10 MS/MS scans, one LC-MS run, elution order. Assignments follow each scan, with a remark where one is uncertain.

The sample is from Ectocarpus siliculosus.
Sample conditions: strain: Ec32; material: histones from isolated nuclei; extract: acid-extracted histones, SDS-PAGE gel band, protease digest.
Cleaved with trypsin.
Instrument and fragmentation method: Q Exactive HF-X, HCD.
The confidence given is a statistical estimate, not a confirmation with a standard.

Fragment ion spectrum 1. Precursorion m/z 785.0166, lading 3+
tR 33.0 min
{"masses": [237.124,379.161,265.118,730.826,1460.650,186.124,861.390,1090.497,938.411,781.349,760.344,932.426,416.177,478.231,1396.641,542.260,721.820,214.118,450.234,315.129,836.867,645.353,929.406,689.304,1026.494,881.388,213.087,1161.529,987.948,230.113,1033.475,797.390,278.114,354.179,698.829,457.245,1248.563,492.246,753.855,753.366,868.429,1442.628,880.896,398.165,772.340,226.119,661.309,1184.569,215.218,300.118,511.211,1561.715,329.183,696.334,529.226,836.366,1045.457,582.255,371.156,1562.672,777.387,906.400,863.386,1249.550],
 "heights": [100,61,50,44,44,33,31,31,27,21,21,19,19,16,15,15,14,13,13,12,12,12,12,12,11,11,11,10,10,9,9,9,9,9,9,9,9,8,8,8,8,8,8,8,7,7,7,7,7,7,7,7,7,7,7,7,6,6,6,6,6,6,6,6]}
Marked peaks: 186.12 internal NV-CO; 213.09 internal PD; 214.12 internal NV; 230.11 internal QT; 237.12 a2; 265.12 b2; 278.11 internal YN; 300.12 internal PDS; 315.13 internal N(deam)AQ; 371.16 internal PDSA; 379.16 b3; 416.18 internal N(deam)AQT; 450.23 a4; 478.23 b4; 529.23 internal PDSAGT; 689.30 y6; 698.83 y15-CH4SO++; 721.82 y15-H2O++; 730.83 y15++; 760.34 y7; 772.34 y16-H2O++; 781.35 y16++; 797.39 y8-CH4SO; 836.37 y17-H2O++; 836.87 y17-NH3++; 861.39 y8; 868.43 y9-CH4SO; 880.90 y18++; 929.41 y19-H2O++; 932.43 y9; 938.41 y19++; 987.95 y20++; 1026.49 y11-CH4SO; 1033.48 y10; 1090.50 y11; 1161.53 y12; 1184.57 y13-CH4SO; 1248.56 y13; 1396.64 y15-CH4SO; 1442.63 y15-H2O; 1460.65 y15
Ranked matches:
* TYNVN(deam)AQTPDSAGTATAM(ox)NSGHK, probability 70%
* TYNVNAQ(deam)TPDSAGTATAM(ox)NSGHK, probability 25%
The doubt is over which residue is modified.

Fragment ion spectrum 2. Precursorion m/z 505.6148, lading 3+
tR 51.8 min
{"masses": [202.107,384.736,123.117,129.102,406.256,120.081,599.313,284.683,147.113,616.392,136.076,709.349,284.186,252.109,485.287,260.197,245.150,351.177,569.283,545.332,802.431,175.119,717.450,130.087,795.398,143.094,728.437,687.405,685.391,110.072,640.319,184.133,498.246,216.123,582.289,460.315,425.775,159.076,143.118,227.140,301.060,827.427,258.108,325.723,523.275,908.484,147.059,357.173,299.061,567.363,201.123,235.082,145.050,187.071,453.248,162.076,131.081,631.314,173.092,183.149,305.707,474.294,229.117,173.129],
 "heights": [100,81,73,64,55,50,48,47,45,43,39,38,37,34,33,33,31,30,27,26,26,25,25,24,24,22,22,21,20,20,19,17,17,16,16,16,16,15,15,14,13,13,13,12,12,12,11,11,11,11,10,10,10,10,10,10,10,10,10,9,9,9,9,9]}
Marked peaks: 129.10 y1-H2O; 130.09 y1-NH3; 147.11 y1; 260.20 y2; 453.25 b4-NH3; 474.29 y4; 545.33 y5; 569.28 b11-H2O++; 582.29 b5-NH3; 599.31 b5; 687.41 y7; 802.43 y8; 827.43 b7
Ranked matches:
* KNLNELDAAADVIK as its M+1 isotope, probability 99%

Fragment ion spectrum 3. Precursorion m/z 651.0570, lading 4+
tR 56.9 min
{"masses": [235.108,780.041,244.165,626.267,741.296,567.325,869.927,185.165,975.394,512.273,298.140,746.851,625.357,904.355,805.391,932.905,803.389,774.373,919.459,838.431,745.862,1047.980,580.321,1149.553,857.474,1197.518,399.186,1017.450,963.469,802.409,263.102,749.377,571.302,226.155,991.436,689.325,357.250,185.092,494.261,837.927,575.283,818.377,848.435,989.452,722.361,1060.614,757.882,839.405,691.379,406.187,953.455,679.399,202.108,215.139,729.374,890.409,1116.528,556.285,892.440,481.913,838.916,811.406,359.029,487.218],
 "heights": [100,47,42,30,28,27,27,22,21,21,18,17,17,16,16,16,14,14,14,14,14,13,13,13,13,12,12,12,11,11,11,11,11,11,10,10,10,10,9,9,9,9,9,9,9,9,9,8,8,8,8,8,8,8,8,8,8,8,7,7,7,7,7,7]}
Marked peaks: 226.16 y2-H2O; 235.11 a2; 244.17 y2; 263.10 b2; 357.25 y3; 571.30 y9++; 729.37 y6; 745.86 y12++; 780.04 y19+++; 818.38 b7; 857.47 y7; 1197.52 b10
Ranked matches:
* DFGDRVQYESFDFHKEQDLPK as its M+1 isotope, probability 90%

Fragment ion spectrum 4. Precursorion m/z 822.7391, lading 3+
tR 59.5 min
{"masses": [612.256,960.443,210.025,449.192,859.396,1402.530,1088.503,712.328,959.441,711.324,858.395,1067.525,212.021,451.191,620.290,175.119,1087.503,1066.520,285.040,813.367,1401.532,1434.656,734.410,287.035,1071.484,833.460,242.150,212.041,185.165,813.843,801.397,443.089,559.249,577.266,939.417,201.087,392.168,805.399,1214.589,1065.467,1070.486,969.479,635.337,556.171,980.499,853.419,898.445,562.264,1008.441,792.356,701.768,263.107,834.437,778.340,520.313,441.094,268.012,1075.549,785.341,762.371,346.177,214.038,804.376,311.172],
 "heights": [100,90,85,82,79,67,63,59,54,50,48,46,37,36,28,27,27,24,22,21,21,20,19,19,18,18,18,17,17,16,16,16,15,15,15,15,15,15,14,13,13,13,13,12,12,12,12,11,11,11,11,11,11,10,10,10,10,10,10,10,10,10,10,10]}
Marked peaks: 185.17 a2; 785.34 y7; 853.42 y17++; 898.45 y8; 969.48 b11; 1066.52 b22++; 1088.50 y22-H2O++
Ranked matches:
* LVGGWSTGPGGDPEALALSNDHNAK as its M+3 isotope, probability 60%
* EALM(ox)TTVHAMTATQMVVDGTSKK, probability 20%
More than one peptide fits the precursor and some of the fragments.

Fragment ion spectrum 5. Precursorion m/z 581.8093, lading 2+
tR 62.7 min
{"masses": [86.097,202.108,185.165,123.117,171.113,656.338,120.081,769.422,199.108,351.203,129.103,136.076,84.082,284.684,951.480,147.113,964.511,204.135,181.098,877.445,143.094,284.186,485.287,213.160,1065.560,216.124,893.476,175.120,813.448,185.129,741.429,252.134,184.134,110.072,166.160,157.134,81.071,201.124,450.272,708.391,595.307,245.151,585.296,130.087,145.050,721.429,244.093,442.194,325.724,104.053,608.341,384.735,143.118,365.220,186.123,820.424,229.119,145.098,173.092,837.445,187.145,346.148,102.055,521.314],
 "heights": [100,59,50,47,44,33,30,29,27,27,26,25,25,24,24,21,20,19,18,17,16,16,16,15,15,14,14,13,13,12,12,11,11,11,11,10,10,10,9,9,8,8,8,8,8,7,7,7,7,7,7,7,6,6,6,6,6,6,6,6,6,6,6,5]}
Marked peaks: 84.08 immonium K-NH3; 86.10 immonium L/I; 120.08 immonium F; 129.10 y1-H2O; 130.09 y1-NH3; 147.11 y1; 171.11 a2; 181.10 b2-H2O; 186.12 y2-H2O; 199.11 b2; 204.14 y2; 244.09 internal AGD; 252.13 b3-H2O; 351.20 y3; 442.19 b5; 450.27 y4; 521.31 y5; 608.34 y6; 721.43 y7; 893.48 y9; 964.51 y10; 1065.56 y11
Ranked matches:
* PTAGDLSAVFGK, probability 99%

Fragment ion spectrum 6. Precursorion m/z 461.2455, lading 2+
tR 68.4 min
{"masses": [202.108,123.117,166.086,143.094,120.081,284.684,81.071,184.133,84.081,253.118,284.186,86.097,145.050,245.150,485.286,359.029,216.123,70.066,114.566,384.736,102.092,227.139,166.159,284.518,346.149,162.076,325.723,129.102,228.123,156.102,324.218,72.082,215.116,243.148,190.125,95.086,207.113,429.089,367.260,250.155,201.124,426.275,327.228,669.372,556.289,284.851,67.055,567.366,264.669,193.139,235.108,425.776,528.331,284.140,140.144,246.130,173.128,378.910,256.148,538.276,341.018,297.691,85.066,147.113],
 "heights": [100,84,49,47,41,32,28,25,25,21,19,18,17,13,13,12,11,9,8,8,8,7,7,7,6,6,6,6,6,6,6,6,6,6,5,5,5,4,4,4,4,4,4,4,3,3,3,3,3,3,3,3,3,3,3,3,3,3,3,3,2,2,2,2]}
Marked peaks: 70.07 immonium P; 84.08 immonium K-NH3; 86.10 immonium L/I; 120.08 immonium F; 166.09 y1; 235.11 y2-H2O; 253.12 y2; 538.28 b5-H2O; 556.29 b5; 669.37 b6
Ranked matches:
* KGPWSLSF, probability 45%

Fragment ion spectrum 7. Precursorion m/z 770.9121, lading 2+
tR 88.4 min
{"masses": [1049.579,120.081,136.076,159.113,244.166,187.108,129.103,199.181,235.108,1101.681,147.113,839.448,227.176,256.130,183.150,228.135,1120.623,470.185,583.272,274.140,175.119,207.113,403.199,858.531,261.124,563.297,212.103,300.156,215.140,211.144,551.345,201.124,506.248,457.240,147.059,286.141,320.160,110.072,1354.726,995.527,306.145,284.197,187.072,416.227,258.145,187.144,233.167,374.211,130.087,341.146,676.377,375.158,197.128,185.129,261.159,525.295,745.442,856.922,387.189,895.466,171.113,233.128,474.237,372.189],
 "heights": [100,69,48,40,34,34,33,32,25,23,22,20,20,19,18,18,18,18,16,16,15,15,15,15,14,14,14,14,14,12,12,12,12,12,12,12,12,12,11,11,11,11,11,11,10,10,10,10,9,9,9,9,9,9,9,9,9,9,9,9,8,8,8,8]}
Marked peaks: 120.08 immonium F; 136.08 immonium Y; 159.11 a2; 175.12 y1; 183.15 internal PI-CO; 187.11 b2; 207.11 internal SF-CO; 211.14 internal PI; 233.17 internal LF-CO; 235.11 internal SF; 256.13 b3-H2O; 261.16 internal LF; 274.14 b3; 306.15 internal SFA; 374.21 internal PIY; 403.20 b4-H2O; 416.23 y4; 474.24 b5-H2O; 525.30 y9++; 563.30 y5; 676.38 y6; 839.45 y7; 1049.58 y9; 1120.62 y10; 1354.73 y12
Ranked matches:
* SVSFAPIYLFGSPR, probability 99%

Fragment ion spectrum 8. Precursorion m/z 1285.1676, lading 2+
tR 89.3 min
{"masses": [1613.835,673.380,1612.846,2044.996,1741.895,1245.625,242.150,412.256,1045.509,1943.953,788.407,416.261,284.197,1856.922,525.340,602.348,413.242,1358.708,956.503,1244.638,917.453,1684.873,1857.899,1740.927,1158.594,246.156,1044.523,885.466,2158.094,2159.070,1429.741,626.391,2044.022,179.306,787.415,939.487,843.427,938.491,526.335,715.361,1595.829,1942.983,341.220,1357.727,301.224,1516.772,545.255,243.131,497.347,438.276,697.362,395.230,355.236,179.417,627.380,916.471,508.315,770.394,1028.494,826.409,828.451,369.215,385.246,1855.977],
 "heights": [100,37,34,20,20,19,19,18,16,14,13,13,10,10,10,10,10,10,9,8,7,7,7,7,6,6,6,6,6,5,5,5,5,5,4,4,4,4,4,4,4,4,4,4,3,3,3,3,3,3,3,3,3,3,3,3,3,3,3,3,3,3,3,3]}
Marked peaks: 242.15 internal LQ; 246.16 y2; 284.20 b3; 341.22 internal VLQ; 355.24 internal LQI; 369.22 internal PSAL; 385.25 internal ALSI; 395.23 b4-NH3; 412.26 b4; 416.26 y4; 497.35 a5; 508.32 b5-NH3; 525.34 b5; 602.35 y5; 626.39 b6; 673.38 y6; 788.41 y7; 828.45 b8; 885.47 b9; 917.45 y8; 938.49 b10-H2O; 939.49 b10-NH3; 956.50 b10; 1028.49 y9-NH3; 1045.51 y9; 1158.59 y10; 1245.63 y11; 1358.71 y12; 1429.74 y13; 1516.77 y14; 1595.83 y15-H2O; 1613.84 y15; 1684.87 y16; 1741.90 y17; 1856.92 y18; 1943.95 y19; 2045.00 y20; 2158.09 y21
Ranked matches:
* AVLQITSDGAPSALSIQEN(deam)AWGLAR, probability 98%

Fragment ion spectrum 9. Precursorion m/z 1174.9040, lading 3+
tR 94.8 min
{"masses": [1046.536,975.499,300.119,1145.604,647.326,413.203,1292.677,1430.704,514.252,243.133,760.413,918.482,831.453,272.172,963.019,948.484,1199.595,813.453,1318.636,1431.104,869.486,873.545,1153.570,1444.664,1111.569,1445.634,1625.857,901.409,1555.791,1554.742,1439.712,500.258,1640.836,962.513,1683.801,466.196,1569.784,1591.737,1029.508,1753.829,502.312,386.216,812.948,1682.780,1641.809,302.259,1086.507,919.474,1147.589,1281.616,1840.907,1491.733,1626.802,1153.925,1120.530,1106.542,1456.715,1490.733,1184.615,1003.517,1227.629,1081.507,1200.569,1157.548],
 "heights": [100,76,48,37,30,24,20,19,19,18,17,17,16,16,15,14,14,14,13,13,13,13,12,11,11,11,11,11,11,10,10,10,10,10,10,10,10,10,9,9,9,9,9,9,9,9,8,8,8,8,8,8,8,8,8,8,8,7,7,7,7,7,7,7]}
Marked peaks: 243.13 b2; 272.17 y2; 386.22 y3; 500.26 y4; 514.25 b5; 647.33 y5; 760.41 y6; 831.45 y7; 901.41 b9; 918.48 y8; 975.50 y9; 1029.51 y10-NH3; 1046.54 y10; 1145.60 y11; 1153.57 y22-H2O++; 1292.68 y12; 1439.71 y13; 1456.72 b14; 1490.73 y14-CH4SO; 1491.73 y14-CH4SO iso1; 1554.74 y14; 1569.78 b15; 1640.84 b16; 1682.78 y16; 1753.83 y17; 1840.91 b18
Ranked matches:
* LEVDGGC(pam)GVANIKEIAEAGADM(ox)FVAGSAIFNNPR, probability 65%

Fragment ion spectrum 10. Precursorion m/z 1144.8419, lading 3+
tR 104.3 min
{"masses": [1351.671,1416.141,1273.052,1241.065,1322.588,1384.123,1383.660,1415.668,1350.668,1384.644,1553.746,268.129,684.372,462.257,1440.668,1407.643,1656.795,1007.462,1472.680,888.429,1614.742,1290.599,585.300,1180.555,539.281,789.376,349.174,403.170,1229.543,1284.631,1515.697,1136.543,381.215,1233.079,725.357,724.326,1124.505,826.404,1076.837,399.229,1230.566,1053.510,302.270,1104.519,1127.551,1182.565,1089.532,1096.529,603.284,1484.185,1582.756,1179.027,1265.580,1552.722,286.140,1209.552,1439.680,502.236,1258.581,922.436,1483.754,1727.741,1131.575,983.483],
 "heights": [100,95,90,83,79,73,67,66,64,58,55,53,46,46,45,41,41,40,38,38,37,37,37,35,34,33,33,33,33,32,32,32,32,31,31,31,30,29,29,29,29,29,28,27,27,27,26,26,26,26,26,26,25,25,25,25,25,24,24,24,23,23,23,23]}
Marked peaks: 268.13 internal PTS-H2O; 286.14 internal PTS; 349.17 y3; 403.17 b4; 462.26 y4; 539.28 b6-CH4SO; 603.28 b6; 684.37 internal PTSLWV; 725.36 y13++; 888.43 b8; 1076.84 y29+++; 1179.03 y21++; 1229.54 y22++; 1273.05 y23++; 1322.59 y24++; 1515.70 y27++; 1614.74 y29++; 1727.74 y15
Ranked matches:
* GM(ox)PTSLWVSTTQDLGDDM(diox)TANLRADMDIDSK, probability 30%
* GM(ox)PTSLWVSTTQDLGDDMTANLRADM(diox)DIDSK, probability 5%
The doubt is over which residue is modified.